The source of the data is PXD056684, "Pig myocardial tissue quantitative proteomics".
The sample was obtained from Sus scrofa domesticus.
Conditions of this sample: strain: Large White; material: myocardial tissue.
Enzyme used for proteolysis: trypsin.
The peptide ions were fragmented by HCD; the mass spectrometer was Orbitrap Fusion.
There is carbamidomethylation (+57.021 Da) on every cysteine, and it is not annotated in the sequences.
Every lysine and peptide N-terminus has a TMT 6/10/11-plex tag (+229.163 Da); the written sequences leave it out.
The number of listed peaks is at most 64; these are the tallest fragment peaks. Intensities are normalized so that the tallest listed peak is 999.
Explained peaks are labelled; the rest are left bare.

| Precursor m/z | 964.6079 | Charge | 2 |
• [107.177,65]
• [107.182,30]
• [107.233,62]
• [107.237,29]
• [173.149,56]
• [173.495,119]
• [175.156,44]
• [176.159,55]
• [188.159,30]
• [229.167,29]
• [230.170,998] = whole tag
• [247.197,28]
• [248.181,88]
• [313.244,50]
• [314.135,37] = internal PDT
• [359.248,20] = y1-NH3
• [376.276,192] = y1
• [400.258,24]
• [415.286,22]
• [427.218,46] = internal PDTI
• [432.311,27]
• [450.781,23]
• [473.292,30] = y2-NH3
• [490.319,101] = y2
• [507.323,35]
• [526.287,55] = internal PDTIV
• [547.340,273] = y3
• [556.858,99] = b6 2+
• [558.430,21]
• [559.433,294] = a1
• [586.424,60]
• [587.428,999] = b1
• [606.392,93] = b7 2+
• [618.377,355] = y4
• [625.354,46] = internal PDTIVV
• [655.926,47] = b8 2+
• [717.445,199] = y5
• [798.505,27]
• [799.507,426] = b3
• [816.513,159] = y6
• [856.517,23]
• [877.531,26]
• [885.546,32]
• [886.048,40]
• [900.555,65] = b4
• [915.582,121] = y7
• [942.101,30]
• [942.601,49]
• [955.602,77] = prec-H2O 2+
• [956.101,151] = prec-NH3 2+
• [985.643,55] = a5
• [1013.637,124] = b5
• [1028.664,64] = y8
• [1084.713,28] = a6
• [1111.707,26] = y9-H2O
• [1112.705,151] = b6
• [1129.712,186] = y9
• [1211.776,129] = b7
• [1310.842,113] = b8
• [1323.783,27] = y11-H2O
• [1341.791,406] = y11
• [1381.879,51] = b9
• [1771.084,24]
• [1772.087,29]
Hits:
- KPDTIVVVAGNK (high)
Modified residues: only the fixed ones | Calculated monoisotopic mass: 1927.2075 Da | Intensity explained: 84% | Backbone bonds with an ion: 10 of 11 | Order taken from the database: P2-D3